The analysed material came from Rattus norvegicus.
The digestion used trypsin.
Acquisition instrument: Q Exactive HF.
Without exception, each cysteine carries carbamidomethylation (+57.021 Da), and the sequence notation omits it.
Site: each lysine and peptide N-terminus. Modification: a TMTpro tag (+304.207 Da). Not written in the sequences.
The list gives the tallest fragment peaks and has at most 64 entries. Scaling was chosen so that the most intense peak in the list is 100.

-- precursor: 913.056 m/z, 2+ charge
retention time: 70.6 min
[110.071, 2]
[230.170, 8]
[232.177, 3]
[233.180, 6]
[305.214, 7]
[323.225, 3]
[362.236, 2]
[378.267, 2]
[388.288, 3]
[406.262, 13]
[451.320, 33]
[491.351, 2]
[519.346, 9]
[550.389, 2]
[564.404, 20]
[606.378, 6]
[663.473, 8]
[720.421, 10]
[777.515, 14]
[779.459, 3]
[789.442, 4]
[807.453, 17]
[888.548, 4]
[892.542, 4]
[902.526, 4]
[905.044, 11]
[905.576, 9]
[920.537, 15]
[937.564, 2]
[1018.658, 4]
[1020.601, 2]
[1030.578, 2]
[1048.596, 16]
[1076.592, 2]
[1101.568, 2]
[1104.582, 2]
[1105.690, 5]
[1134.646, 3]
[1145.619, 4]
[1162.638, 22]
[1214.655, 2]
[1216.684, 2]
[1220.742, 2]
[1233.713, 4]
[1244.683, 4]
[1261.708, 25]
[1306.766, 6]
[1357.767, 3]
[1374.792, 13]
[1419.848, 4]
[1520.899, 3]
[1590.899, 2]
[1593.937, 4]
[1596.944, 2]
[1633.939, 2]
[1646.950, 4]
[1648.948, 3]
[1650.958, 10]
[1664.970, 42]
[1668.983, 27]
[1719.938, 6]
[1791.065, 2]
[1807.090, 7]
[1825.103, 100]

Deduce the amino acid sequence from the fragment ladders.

Converting the precursor at m/z 913.056 (2+) to neutral mass gives 1824.097 Da.

Take water plus a proton (19.018) as the start and read the y series from the C-terminus:
y1 451.320: +432.302 = K(+304.21)
y2 564.404: +113.084 = L/I
y3 663.473: +99.069 = V
y4 777.515: +114.042 = N
y5 905.576: +128.061 = Q
y6 1018.658: +113.082 = L/I
y7 1105.690: +87.032 = S
y9 1306.766: +201.076 = possibly N + S (order not shown)
y10 1419.848: +113.082 = L/I
Remainder from the last y ion to MH+: 405.26 = T with the terminal +304.21

b ladder, read from the N-terminal end, beginning with a proton (1.007):
b1 406.262: +405.255 = T with the terminal +304.21
b2 519.346: +113.084 = L/I
b3 606.378: +87.032 = S
b4 720.421: +114.043 = N
b5 807.453: +87.032 = S
b6 920.537: +113.084 = L/I
b7 1048.596: +128.059 = Q
b8 1162.638: +114.042 = N
b9 1261.708: +99.070 = V
b10 1374.792: +113.084 = L/I
Delta (MH+ - H2O - last b): 432.30 = K(+304.21)

Matched to TLSNSLQNVIK, 1824.097 Da calc. The ladders do not distinguish L from I.

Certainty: 0.99
Annotation:
* 451.320 = y1 +K
* 564.404 = y2 +I
* 663.473 = y3 +V
* 777.515 = y4 +N
* 905.576 = y5 +Q
* 1018.658 = y6 +L
* 1105.690 = y7 +S
* 1306.766 = y9 +SN
* 1419.848 = y10 +L
* 406.262 = b1 +T
* 519.346 = b2 +L
* 606.378 = b3 +S
* 720.421 = b4 +N
* 807.453 = b5 +S
* 920.537 = b6 +L
* 1048.596 = b7 +Q
* 1162.638 = b8 +N
* 1261.708 = b9 +V
* 1374.792 = b10 +I
* 888.548 = y5-NH3
* 789.442 = b5-H2O
* 902.526 = b6-H2O
* 1030.578 = b7-H2O
* 1145.619 = b8-NH3
* 1244.683 = b9-NH3
* 1357.767 = b10-NH3
* 378.267 = a1
* 491.351 = a2
* 779.459 = a5
* 892.542 = a6
* 1020.601 = a7
* 1134.646 = a8
* 1233.713 = a9
* 1825.103 = p
* 305.214 = tag ion